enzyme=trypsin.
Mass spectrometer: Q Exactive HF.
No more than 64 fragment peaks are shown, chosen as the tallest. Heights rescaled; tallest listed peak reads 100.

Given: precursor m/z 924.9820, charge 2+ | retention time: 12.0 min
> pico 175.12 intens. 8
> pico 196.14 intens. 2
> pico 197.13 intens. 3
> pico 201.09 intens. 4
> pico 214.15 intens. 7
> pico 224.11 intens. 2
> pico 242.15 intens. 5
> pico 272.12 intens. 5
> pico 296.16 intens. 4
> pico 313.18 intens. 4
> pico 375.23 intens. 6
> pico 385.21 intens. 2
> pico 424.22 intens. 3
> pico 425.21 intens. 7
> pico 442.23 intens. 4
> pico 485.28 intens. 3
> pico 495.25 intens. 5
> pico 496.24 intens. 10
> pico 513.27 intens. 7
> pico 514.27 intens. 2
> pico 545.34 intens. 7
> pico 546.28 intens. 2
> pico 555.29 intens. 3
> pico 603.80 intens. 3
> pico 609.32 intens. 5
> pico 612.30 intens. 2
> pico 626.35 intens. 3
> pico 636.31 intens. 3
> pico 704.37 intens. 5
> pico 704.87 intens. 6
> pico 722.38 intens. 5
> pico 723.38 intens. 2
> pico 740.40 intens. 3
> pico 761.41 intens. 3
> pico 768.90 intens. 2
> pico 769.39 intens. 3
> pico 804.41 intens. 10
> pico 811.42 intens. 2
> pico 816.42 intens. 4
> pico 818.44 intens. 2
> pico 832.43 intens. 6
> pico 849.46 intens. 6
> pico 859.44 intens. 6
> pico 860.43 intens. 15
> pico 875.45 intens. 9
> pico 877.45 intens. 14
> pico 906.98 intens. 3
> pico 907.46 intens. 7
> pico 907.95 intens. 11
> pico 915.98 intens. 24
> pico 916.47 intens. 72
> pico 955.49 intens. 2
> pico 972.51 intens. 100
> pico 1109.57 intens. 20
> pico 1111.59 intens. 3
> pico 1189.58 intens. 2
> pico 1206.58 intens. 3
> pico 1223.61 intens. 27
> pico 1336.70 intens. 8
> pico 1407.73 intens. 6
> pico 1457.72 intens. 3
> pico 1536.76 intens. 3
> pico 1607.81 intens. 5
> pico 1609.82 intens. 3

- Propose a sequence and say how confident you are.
  QIAEAINHPGGSEAVSLR
ID confidence: very strong

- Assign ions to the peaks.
  175.12 y1; 201.09 internal AE; 214.15 a2; 242.15 b2; 272.12 internal AEA; 296.16 b3-NH3; 313.18 b3; 375.23 y3; 385.21 internal IAEA; 424.22 b4-H2O; 425.21 b4-NH3; 442.23 b4; 495.25 b5-H2O; 496.24 b5-NH3; 513.27 b5; 545.34 y5; 546.28 y11-H2O++; 555.29 y11++; 603.80 y12-NH3++; 609.32 b6-NH3; 612.30 y12++; 626.35 b6; 704.37 y14++; 704.87 y14++ isotope; 722.38 b7-H2O; 723.38 b7-NH3; 740.40 b7; 761.41 y7; 768.90 y15++; 769.39 y15++ isotope; 804.41 y16++; 818.44 y8; 849.46 a8; 859.44 b8-H2O; 860.43 b8-NH3; 875.45 y9; 877.45 b8; 915.98 precursor-H2O++; 916.47 precursor-NH3++; 955.49 y10-NH3; 972.51 y10; 1109.57 y11; 1206.58 y12-NH3; 1223.61 y12; 1336.70 y13; 1407.73 y14; 1457.72 b15-NH3; 1536.76 y15; 1607.81 y16

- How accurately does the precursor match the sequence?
  We calculate m/z 924.9818, so the error is +0.3 ppm.